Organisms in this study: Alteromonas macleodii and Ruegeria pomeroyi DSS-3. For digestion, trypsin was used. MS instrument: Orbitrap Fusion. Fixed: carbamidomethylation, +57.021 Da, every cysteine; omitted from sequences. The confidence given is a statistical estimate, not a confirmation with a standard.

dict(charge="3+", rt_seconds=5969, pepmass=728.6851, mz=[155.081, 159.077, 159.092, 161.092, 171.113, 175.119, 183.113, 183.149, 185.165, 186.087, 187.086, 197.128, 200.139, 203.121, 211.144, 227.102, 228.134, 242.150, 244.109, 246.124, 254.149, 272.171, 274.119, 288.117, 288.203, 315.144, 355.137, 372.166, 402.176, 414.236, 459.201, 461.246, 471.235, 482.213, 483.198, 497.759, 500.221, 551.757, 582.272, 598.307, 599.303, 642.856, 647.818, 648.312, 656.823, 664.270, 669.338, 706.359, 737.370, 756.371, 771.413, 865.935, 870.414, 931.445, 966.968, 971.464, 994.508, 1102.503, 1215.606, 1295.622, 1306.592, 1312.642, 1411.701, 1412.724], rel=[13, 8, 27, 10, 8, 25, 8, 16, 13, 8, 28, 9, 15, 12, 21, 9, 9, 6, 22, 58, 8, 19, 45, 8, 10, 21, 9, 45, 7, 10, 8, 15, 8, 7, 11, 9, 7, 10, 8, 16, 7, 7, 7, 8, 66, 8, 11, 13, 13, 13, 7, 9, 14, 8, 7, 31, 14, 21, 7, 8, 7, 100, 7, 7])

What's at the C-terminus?
That is arginine (R).

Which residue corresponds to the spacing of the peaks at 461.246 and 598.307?
Observed 137.061, residue mass 137.059, matched to histidine (H).

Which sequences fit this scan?
SWQGWQVPLMTNSAHSQAR
Assignment confidence: very strong, 99%
Next best: none

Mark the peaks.
159.077 → int SA
159.092 → W immonium
175.119 → y1+
183.149 → int PL-CO
186.087 → int QG
197.128 → int VP
200.139 → int QV-CO
211.144 → int PL
228.134 → int QV
244.109 → int GW
246.124 → a2+
274.119 → b2+
315.144 → int WQ
372.166 → int WQG
402.176 → b3+
459.201 → b4+
461.246 → y4+
471.235 → int GWQV
500.221 → int QGWQ
551.757 → y10++
598.307 → y5+
647.818 → y12-H2O++
648.312 → y12-NH3++
656.823 → y12++
669.338 → y6+
706.359 → y13++
756.371 → y7+
870.414 → y8+
971.464 → y9+
1102.503 → y10+
1295.622 → y12-NH3+
1312.642 → y12+
1411.701 → y13+

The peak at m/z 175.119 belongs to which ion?
m/z 175.119 corresponds to y1+, i.e. the last residue (R), charge 1+.

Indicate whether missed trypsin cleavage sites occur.
No site was missed.